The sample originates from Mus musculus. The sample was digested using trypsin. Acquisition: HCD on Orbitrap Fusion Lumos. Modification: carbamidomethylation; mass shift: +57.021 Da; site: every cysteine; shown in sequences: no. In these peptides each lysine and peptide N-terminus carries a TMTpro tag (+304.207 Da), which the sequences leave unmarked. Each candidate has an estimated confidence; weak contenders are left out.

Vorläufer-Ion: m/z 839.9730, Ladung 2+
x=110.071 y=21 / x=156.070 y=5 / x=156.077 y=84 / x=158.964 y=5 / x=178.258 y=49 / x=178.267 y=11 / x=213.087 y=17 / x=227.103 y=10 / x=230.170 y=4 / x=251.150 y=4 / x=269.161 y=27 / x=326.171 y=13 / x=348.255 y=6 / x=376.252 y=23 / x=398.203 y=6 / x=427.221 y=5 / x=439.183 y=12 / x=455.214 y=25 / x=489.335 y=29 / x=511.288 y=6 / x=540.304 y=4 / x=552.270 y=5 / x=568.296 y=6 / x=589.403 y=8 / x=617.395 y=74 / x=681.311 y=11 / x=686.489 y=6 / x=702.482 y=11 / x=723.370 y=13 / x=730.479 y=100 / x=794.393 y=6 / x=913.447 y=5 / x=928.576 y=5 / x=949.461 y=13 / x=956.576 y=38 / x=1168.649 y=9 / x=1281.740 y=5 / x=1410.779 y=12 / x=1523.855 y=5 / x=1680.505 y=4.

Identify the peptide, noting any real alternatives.
ALQLPEPDLEIH
Match confidence: 0.99

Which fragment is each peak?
{"Imm-H": 110.071, "y1+": 156.077, "internal PD": 213.087, "internal PE": 227.103, "y2-H2O+": 251.150, "y2+": 269.161, "internal PDL": 326.171, "a1+": 348.255, "b1+": 376.252, "y3+": 398.203, "internal PEPD": 439.183, "internal EPDL": 455.214, "b2+": 489.335, "y4+": 511.288, "internal PEPDL": 552.270, "internal PDLEI": 568.296, "a3+": 589.403, "b3+": 617.395, "internal PEPDLE": 681.311, "a4+": 702.482, "y6+": 723.370, "b4+": 730.479, "a6+": 928.576, "y8+": 949.461, "b6+": 956.576, "b8+": 1168.649, "b9+": 1281.740, "b10+": 1410.779, "b11+": 1523.855}

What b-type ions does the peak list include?
b1, b2, b3, b4, b6, b8, b9, b10 and b11.

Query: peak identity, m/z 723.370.
The peak at m/z 723.370 is y6+: the last 6 residues (PDLEIH), charge 1+.

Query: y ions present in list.
y1, y2, y3, y4, y6 and y8.

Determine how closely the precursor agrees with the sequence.
With a calculated m/z of 839.9704, the error comes to +3.1 ppm.